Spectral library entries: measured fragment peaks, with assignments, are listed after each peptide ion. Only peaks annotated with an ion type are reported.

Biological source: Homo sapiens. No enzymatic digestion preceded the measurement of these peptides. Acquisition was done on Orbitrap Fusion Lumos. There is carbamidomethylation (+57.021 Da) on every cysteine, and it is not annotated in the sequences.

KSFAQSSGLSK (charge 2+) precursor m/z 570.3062
129.102 56 y1-H2O
147.112 14 y1
234.144 14 y2
561.304 41 precursor-H2O++
578.314 12 y6
706.372 14 y7
777.408 28 y8
906.462 25 b9
924.473 48 y9
993.495 12 b10
1011.507 111 y10
1139.604 999 precursor
Chance of being right: 0.99